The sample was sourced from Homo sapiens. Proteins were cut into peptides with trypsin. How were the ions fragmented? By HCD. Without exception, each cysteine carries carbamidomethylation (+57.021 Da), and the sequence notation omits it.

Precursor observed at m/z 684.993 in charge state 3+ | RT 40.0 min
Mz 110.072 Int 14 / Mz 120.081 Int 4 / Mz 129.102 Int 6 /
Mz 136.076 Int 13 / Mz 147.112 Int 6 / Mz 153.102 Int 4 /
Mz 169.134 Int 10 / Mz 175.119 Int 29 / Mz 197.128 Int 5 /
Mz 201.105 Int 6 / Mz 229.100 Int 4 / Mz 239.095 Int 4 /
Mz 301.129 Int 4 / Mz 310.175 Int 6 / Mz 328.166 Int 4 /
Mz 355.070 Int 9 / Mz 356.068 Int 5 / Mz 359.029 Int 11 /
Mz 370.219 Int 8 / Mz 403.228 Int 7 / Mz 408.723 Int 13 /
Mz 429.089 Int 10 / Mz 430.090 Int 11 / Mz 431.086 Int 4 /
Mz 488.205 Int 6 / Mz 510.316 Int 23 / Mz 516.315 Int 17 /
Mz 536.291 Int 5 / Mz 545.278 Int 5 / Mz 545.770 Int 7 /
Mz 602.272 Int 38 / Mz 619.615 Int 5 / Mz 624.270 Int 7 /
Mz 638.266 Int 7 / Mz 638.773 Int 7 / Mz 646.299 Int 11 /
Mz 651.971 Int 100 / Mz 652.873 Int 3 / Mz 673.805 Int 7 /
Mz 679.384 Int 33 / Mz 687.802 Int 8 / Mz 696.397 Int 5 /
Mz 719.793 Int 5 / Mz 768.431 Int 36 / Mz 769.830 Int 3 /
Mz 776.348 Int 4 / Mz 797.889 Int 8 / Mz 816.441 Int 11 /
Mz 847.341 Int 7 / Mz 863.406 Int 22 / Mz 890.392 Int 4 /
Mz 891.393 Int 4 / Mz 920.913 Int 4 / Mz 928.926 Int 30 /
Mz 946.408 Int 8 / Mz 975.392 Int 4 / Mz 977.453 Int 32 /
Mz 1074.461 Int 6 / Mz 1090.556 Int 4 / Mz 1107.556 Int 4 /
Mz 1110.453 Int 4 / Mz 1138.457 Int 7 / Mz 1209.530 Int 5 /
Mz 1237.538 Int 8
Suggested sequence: VPMMSREDQYHYLLDR
Est. probability: 99%
Modifications: none | Calculated monoisotopic mass: 2051.9557 Da | Explained intensity: 58% | Bonds covered: 11 of 15
Fragment annotation: {"110.072": "imm. H", "136.076": "imm. Y", "169.134": "a2", "175.119": "y1", "197.128": "b2", "201.105": "int. PM-CO", "229.100": "int. PM", "301.129": "int. YH", "328.166": "b3", "403.228": "y3", "408.723": "y6++", "516.315": "y4", "545.278": "y8-H2O++", "545.770": "y8-NH3++", "619.615": "y14+++", "651.971": "y15+++", "679.384": "y5", "687.802": "b11++", "797.889": "y12++", "816.441": "y6", "863.406": "y13++", "928.926": "y14++", "946.408": "b8", "977.453": "y15++", "1074.461": "b9", "1107.556": "y8", "1237.538": "b10"}